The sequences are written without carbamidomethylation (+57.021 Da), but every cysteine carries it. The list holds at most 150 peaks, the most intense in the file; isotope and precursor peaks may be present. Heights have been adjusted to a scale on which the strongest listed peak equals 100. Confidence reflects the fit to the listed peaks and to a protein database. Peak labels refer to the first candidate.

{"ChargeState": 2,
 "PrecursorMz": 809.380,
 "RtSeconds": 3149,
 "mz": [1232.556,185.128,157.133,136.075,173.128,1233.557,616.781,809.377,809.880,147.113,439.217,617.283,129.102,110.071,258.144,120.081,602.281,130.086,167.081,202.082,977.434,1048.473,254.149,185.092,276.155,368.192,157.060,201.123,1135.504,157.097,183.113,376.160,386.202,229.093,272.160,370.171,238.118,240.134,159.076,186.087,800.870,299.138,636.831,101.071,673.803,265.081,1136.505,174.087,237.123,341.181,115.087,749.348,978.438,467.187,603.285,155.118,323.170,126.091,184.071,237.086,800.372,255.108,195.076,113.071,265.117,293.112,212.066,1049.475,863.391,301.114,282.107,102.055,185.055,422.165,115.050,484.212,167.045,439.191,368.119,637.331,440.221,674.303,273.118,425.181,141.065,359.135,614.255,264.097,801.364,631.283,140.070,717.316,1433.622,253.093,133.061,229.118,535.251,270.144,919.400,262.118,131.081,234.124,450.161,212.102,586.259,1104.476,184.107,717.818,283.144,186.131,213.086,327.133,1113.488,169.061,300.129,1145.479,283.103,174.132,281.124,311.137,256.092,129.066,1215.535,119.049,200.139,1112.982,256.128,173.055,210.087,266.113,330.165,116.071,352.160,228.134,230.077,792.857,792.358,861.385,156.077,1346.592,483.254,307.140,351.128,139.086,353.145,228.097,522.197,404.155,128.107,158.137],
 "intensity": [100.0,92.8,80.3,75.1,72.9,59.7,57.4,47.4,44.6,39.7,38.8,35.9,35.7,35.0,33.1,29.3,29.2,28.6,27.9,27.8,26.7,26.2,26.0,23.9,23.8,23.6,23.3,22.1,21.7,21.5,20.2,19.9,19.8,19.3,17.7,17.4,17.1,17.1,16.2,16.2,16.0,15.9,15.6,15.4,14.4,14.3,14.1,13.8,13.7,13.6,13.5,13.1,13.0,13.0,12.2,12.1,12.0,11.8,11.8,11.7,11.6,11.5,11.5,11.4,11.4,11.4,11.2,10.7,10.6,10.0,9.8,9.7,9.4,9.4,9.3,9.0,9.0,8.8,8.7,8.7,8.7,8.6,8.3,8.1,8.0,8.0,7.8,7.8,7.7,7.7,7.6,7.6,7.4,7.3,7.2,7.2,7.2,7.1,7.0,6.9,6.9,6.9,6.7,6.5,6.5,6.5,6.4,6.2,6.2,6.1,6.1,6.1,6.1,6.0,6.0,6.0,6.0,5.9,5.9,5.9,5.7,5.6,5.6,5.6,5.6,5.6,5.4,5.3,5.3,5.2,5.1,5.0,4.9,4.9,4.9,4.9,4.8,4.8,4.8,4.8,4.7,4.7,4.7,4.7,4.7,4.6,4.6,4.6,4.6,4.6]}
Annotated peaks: 147.113 = y(1) +K | 276.155 = y(2) +E | 439.217 = y(3) +Y | 602.281 = y(4) +Y | 749.348 = y(5) +F | 863.391 = y(6) +N | 977.434 = y(7) +N | 1048.473 = y(8) +A | 1135.504 = y(9) +S | 1232.556 = y(10) +P | 616.781 = y(10)²⁺ | 1346.592 = y(11) +N | 673.803 = y(11)²⁺ | 1433.622 = y(12) +S | 717.316 = y(12)²⁺ | 185.128 = b(2) +LA | 272.160 = b(3) +S | 386.202 = b(4) +N | 483.254 = b(5) +P | 129.102 = y(1)-H2O | 130.086 = y(1)-NH3 | 258.144 = y(2)-H2O | 1215.535 = y(10)-NH3 | 254.149 = b(3)-H2O | 368.192 = b(4)-H2O | 157.133 = a(2) | 800.372 = parent-H2O²⁺ | 800.870 = parent-NH3²⁺ | 809.377 = parent²⁺ | 131.081 = internal AS-CO | 141.065 = internal AS-H2O | 157.097 = internal PS-CO | 159.076 = internal AS | 167.081 = internal PS-H2O | 174.087 = internal SN-CO | 184.071 = internal SN-H2O | 184.107 = internal NP-CO | 185.092 = internal PS | 186.087 = internal AN | 202.082 = internal SN | 212.102 = internal NP | 229.093 = internal NN | 234.124 = internal NF-CO | 238.118 = internal PSA-H2O | 255.108 = internal ASN-H2O | 256.128 = internal PSA | 262.118 = internal NF | 265.117 = internal YE-CO | 273.118 = internal ASN | 283.144 = internal FY-CO | 293.112 = internal YE | 299.138 = internal YY-CO | 300.129 = internal ANN | 311.137 = internal FY | 327.133 = internal YY | 370.171 = internal ASNP | 376.160 = internal NNF | 425.181 = internal NFY | 484.212 = internal PSANN | 631.283 = internal PSANNF | 102.055 = imm. E | 120.081 = imm. F | 136.075 = imm. Y | 158.137 = a(2) M+1 | 186.131 = b(2) M+1 | 440.221 = y(3) M+1 | 603.285 = y(4) M+1 | 617.283 = y(10)²⁺ M+1 | 674.303 = y(11)²⁺ M+1 | 717.818 = y(12)²⁺ M+1 | 809.880 = parent²⁺ M+1 | 978.438 = y(7) M+1 | 1049.475 = y(8) M+1 | 1136.505 = y(9) M+1 | 1233.557 = y(10) M+1
Shortlist:
  LASNPSANNFYYEK - secure
Modifications: none
Elemental formula: C73H104N18O24
Cleavages seen: 12 of 13
Order taken from the database: L1-A2

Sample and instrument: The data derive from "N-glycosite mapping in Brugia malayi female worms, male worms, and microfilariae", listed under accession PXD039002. Sample source (organism): Brugia malayi. The sample: material: microfilariae; time: microfilariae; treatment: PNGase F deglycosylation in 18O water; extract: total tryptic peptides (no enrichment). Enzymatic digestion was performed using trypsin. For these measurements the instrument was Q Exactive and fragmentation was done by HCD.